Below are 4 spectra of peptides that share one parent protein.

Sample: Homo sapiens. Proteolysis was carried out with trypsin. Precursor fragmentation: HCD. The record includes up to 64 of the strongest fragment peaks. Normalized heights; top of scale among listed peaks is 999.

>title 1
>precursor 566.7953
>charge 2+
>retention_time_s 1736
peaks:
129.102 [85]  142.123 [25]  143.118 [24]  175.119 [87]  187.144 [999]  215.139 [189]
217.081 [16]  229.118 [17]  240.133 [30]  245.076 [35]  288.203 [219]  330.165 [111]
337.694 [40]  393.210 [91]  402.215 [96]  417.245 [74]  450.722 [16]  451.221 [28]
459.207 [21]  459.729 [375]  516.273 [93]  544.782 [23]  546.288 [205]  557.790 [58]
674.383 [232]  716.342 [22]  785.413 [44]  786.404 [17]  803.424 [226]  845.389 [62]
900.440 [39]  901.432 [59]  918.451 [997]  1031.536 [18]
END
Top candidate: TIDEKEELR (almost certain)
Interpreted peaks: 175.119 is y1, 187.144 is a2, 215.139 is b2, 217.081 is int(DE-CO), 229.118 is int(ID), 245.076 is int(DE), 288.203 is y2, 330.165 is b3, 337.694 is y5++, 393.210 is y6-H2O++, 402.215 is y6++, 417.245 is y3, 450.722 is y7-H2O++, 451.221 is y7-NH3++, 459.207 is b4, 459.729 is y7++, 516.273 is y8++, 546.288 is y4, 557.790 is precursor-H2O++, 674.383 is y5, 716.342 is b6, 785.413 is y6-H2O, 786.404 is y6-NH3, 803.424 is y6, 845.389 is b7, 900.440 is y7-H2O, 901.432 is y7-NH3, 918.451 is y7, 1031.536 is y8

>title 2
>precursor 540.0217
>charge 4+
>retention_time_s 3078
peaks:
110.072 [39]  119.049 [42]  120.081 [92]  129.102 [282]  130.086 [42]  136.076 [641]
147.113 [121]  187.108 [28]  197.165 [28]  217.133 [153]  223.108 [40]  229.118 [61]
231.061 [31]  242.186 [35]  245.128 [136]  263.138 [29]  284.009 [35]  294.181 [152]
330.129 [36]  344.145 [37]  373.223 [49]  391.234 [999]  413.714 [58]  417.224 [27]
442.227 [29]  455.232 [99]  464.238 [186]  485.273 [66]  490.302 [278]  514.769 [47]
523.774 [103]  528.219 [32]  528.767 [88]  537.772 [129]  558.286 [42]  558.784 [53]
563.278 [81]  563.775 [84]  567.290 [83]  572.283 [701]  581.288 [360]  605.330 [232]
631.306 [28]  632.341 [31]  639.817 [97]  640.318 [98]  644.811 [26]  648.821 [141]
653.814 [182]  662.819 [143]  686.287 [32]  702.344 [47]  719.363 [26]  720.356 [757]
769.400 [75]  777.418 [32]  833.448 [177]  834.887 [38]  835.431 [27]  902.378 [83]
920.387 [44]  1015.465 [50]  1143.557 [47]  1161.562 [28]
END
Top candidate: KLGADFHGTFSYLDDVPFK (almost certain)
Interpreted peaks: 110.072 is imm. H, 120.081 is imm. F, 129.102 is y1-H2O, 130.086 is y1-NH3, 136.076 is imm. Y, 147.113 is y1, 217.133 is int(PF-CO), 229.118 is int(LD), 231.061 is int(DD), 242.186 is b2, 245.128 is int(PF), 294.181 is y2, 330.129 is int(DDV), 344.145 is int(LDD), 373.223 is y3-H2O, 391.234 is y3, 413.714 is b8++, 417.224 is y7++, 455.232 is b9-H2O++, 464.238 is b9++, 485.273 is b5, 490.302 is y4, 528.767 is b10-H2O++, 537.772 is b10++, 572.283 is b11-H2O++, 581.288 is b11++, 605.330 is y5, 632.341 is b6, 653.814 is b12-H2O++, 662.819 is b12++, 702.344 is y6-H2O, 719.363 is b13++, 720.356 is y6, 769.400 is b7, 833.448 is y7, 1143.557 is b11-H2O, 1161.562 is b11

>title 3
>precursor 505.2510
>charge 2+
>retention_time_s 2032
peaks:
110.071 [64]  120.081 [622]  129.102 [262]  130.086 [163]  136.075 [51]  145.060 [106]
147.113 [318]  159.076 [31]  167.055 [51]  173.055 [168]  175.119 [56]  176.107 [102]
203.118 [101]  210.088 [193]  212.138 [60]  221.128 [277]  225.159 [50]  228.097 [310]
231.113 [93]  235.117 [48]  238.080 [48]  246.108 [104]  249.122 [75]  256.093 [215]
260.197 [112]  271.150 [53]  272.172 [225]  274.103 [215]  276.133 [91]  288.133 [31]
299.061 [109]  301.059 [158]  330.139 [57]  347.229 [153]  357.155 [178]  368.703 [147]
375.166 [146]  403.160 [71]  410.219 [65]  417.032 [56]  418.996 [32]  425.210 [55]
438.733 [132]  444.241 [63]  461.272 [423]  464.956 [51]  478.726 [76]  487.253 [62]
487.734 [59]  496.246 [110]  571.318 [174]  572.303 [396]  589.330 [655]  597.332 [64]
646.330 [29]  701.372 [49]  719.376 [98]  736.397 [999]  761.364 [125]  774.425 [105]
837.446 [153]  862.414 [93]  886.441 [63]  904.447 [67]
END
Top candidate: N(+0.98)GTFQNSLK (almost certain)
Interpreted peaks: 120.081 is imm. F, 129.102 is y1-H2O, 130.086 is y1-NH3, 145.060 is a2, 147.113 is y1, 159.076 is int(GT), 173.055 is b2, 221.128 is int(TF-CO), 231.113 is int(TF-H2O), 246.108 is a3, 249.122 is int(TF), 256.093 is b3-H2O, 260.197 is y2, 274.103 is b3, 276.133 is int(FQ), 330.139 is int(QNS), 347.229 is y3, 368.703 is y6++, 403.160 is b4-H2O, 410.219 is y7-H2O++, 438.733 is y8-H2O++, 444.241 is y4-NH3, 461.272 is y4, 496.246 is precursor-H2O++, 571.318 is y5-H2O, 572.303 is y5-NH3, 589.330 is y5, 719.376 is y6-NH3, 736.397 is y6, 837.446 is y7

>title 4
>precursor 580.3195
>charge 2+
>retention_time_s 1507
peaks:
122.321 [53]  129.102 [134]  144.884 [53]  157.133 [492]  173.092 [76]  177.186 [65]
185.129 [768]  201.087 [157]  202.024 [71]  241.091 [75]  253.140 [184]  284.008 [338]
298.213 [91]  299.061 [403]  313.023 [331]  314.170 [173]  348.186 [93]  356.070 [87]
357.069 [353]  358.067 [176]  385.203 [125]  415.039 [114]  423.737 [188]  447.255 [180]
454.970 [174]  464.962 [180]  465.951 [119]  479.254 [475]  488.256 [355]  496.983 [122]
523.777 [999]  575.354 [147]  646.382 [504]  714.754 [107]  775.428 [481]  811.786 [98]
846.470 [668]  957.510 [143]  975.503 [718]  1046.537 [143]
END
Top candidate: IAEAEAKVNSK (almost certain)
Interpreted peaks: 129.102 is y1-H2O, 157.133 is a2, 173.092 is int(AE-CO), 185.129 is b2, 201.087 is int(AE), 314.170 is b3, 348.186 is y3, 385.203 is b4, 423.737 is y8++, 447.255 is y4, 479.254 is y9-H2O++, 488.256 is y9++, 523.777 is y10++, 575.354 is y5, 646.382 is y6, 775.428 is y7, 846.470 is y8, 957.510 is y9-H2O, 975.503 is y9, 1046.537 is y10

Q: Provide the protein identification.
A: Ubiquitin-associated protein 1 (UBAP1, Q9NZ09).

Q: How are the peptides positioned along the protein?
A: KLGADFHGTFSYLDDVPFK (5-23), IAEAEAKVNSK (83-93), TIDEKEELR (173-181), NGTFQNSLK (295-303).

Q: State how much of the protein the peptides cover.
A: 48 of 502 residues, which is 10%.